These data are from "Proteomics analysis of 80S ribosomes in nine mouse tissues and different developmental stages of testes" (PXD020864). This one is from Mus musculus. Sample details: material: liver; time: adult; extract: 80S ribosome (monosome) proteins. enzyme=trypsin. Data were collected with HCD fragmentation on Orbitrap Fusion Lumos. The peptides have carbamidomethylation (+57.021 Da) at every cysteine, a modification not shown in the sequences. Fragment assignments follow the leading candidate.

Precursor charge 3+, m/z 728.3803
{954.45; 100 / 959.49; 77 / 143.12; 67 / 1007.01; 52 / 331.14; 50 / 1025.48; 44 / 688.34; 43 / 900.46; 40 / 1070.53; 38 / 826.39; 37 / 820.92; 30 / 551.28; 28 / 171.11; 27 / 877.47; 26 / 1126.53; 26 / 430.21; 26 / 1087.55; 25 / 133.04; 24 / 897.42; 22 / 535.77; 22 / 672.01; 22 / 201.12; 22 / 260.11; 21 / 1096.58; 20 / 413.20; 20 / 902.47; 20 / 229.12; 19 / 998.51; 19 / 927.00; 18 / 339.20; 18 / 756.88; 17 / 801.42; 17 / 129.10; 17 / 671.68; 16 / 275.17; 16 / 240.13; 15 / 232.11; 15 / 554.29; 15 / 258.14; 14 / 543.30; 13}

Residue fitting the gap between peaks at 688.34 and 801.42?
The residue matching the gap of 113.08 is leucine or isoleucine (L/I), residue mass 113.08.

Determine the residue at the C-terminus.
K = lysine.

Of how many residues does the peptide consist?
It contains 20 residues.

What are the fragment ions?
y2 +QK at 275.17, y4 +FE at 551.28, y5 +H at 688.34, y6 +I at 801.42, y7 +T at 902.47, y8 +G at 959.49, y9 +Q at 1087.55, y14++ at 756.88, y15++ +K at 820.92, y16++ +L at 877.47, y17++ +V at 927.00, y18++ +C at 1007.01, y18+++ at 671.68, b2 +AV at 171.11, b3 +C at 331.14, b4 +V at 430.21, b5 +L at 543.30, b9 at 900.46, b11 +PV at 1096.58, y1-H2O at 129.10, y2-NH3 at 258.14, y9-NH3 at 1070.53, y9-NH3++ at 535.77, y18-NH3++ at 998.51, a2 at 143.12, internal VC-CO at 232.11, internal VC at 260.11, immonium C(cam) at 133.04, y18+++ iso1 at 672.01

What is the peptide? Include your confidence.
1. AVCVLKGDGPVQGTIHFEQK, very strong, 99%